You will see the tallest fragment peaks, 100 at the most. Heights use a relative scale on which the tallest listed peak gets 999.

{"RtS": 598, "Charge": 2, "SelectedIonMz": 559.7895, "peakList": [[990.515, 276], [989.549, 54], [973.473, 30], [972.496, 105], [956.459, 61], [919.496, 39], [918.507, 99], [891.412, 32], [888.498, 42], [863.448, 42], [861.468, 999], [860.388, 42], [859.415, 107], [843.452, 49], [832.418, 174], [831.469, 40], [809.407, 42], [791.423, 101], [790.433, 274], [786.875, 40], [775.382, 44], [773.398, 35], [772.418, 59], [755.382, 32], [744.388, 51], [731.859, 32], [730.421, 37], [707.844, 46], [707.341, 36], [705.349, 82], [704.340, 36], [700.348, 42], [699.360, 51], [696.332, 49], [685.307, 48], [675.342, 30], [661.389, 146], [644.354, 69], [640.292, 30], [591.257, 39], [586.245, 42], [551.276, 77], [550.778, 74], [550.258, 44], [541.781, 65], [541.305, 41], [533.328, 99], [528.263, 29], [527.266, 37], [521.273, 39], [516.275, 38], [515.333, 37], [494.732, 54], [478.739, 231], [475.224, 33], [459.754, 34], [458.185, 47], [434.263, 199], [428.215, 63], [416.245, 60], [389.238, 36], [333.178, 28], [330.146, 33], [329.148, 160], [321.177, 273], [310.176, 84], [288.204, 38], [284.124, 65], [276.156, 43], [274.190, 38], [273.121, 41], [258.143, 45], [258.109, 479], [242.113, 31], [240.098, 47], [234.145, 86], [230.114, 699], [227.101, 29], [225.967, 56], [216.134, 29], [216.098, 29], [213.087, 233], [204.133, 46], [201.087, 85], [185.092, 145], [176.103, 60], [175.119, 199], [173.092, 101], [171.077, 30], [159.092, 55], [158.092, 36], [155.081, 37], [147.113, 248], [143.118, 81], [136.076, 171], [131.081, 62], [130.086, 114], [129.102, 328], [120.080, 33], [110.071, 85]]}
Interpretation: [Carbamidomethyl]-AEAEQVLSSK
Conf.: 70%
Other possibilities: n/a
Identified fragments: 861.468 y8, 230.114 a2, 258.109 b2, 129.102 y1-H2O, 990.515 y9, 790.433 y7, 321.177 y3, 147.113 y1, 434.263 y4, 329.148 b3, 661.389 y6, 130.086 y1-NH3, 972.496 y9-H2O, 173.092 internal EA-CO, 533.328 y5, 234.145 y2, 201.087 internal EA, 551.276 prec-NH3 2+, 550.778 prec-H2O 2+, 644.354 y6-NH3, 428.215 internal AEQV, 416.245 y4-H2O, 772.418 y7-H2O, 843.452 y8-H2O, 685.307 b6, 240.098 b2-H2O, 458.185 b4, 586.245 b5, 773.398 y7-NH3, 973.473 y9-NH3, 216.134 y2-H2O

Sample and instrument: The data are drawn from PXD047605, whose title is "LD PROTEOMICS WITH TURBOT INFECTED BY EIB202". Taxonomy: Scophthalmus maximus. Sample conditions: material: liver lipid droplets; time: 48 hours post-injection; treatment: PBS injection (control). The digesting enzyme was trypsin. Instrument used: Q Exactive HF. Fragmentation used: HCD.